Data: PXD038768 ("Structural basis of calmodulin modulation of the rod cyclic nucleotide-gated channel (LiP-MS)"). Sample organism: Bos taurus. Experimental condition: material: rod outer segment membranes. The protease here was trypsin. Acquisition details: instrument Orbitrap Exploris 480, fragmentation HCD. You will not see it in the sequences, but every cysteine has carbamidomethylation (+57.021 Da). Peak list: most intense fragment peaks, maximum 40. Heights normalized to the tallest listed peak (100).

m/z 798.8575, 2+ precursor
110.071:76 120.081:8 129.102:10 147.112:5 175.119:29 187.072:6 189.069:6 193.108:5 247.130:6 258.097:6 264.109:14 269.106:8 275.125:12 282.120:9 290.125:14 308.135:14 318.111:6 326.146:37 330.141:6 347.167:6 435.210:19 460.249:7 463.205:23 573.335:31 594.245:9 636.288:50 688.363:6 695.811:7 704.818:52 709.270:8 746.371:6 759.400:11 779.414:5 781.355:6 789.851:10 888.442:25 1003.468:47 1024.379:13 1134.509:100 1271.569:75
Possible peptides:
  STHHMDEADILGDR, probability 0.80
  STHHMDEADLLGDR, probability 0.20
The I/L forms fit the peaks equally well.
Assignments (first sequence): 175.119 = y1, 347.167 = y3, 460.249 = y4, 573.335 = y5, 688.363 = y6, 759.400 = y7, 888.442 = y8, 1003.468 = y9, 1134.509 = y10, 1271.569 = y11, 636.288 = y11(2+), 704.818 = y12(2+), 326.146 = b3, 463.205 = b4, 594.245 = b5, 709.270 = b6, 1024.379 = b9, 330.141 = y3-17, 695.811 = y12-18(2+), 308.135 = b3-18, 435.210 = a4, 789.851 = precursor-18(2+), 187.072 = internal-AD, 247.130 = internal-HH-28, 269.106 = internal-HM, 275.125 = internal-HH, 110.071 = immonium H